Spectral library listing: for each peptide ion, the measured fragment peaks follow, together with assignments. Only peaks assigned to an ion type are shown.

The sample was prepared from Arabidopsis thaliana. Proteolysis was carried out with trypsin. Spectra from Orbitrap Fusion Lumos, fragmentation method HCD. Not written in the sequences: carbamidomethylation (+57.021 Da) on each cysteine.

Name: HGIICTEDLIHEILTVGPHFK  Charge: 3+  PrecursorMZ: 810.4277
195.088 (87) b2 / 267.110 (28) int. HE / 290.162 (35) b3-H2O / 294.182 (25) y2 / 308.173 (62) b3 / 421.257 (34) b4
528.294 (31) y4 / 585.317 (63) y5 / 639.354 (44) y11++ / 645.321 (55) b11++ / 684.383 (26) y6 / 709.843 (100) b12++
766.385 (37) b13++ / 785.432 (56) y7 / 864.447 (31) b15-H2O++ / 898.516 (65) y8 / 926.408 (72) b8 / 1011.595 (65) y9
1039.491 (82) b9 / 1061.555 (24) y18++ / 1140.642 (65) y10 / 1146.608 (29) y20++ / 1152.574 (88) b10 / 1277.701 (75) y11
ID confidence: confident

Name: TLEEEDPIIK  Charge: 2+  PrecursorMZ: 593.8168
129.102 (6) y1-H2O / 147.113 (12) y1 / 187.144 (100) a2 / 215.139 (32) b2 / 260.197 (11) y2 / 470.335 (34) y4
585.357 (5) y5 / 714.404 (7) y6 / 843.444 (16) y7 / 954.477 (7) y8-H2O / 972.488 (37) y8
ID confidence: confident